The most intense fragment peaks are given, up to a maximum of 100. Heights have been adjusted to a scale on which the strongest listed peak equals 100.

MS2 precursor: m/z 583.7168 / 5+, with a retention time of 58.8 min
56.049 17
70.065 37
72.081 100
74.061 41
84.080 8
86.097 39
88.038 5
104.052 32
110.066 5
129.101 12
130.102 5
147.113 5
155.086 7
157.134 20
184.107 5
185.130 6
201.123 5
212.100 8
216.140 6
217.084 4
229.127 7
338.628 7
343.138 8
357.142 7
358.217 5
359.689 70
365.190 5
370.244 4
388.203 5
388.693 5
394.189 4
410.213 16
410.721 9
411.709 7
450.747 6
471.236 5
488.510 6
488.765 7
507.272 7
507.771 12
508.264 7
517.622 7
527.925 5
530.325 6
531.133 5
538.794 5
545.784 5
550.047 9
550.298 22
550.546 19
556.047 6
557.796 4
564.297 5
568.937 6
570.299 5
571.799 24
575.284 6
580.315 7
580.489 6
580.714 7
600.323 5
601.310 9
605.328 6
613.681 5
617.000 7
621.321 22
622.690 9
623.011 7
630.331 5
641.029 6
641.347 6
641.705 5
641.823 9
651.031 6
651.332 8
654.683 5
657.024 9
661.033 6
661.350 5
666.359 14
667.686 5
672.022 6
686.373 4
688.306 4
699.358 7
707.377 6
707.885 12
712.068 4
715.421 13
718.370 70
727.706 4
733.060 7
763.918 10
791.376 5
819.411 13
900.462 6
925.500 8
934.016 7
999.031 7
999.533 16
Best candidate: ALNDHHVLLEGTLLKPNMVTPGSDSKK
Match probability: 0.99
Chemical formula: C127H212N36O40S; Intensity explained: 60%; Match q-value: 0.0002; Residues whose order the peaks leave open: A1-L2, N3-H6, T12-L13, K15-N17, S23-K26
Assignments:
70.065,P immonium
72.081,V immonium
74.061,y1²⁺
84.080,K-NH3 immonium
86.097,L/I immonium
88.038,D immonium
104.052,M immonium
129.101,y1-H2O
147.113,y1
157.134,a2
185.130,b2
201.123,internal-VT
357.142,internal-PGSD
359.689,y7²⁺
394.189,b7²⁺
410.213,y8²⁺
450.747,b8²⁺
471.236,internal-KPNM
507.272,b9²⁺
564.297,y5
571.799,b10²⁺
580.315,parent-NH3⁵⁺
600.323,b11²⁺
621.321,y6
622.690,b17³⁺
641.823,b12-H2O²⁺
666.359,b18³⁺
688.306,b6
707.377,b13²⁺
718.370,y7
733.060,b20³⁺
763.918,b14²⁺
819.411,y8
900.462,b8
999.031,b18²⁺
999.533,y19-NH3²⁺

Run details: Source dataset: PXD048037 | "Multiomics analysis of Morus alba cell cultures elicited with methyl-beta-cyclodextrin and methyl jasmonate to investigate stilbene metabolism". Organism of origin: Morus alba. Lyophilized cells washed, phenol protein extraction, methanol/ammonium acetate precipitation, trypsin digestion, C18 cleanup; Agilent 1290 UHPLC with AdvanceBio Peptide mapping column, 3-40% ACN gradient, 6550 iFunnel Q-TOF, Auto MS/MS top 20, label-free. Recorded for this sample: material: suspension culture cells; extract: total protein, phenol extraction, tryptic digest; time: 72 h. Digestion of the proteins employed trypsin. Fragmentation by CID; spectra measured on 6550 iFunnel Q-TOF LC/MS.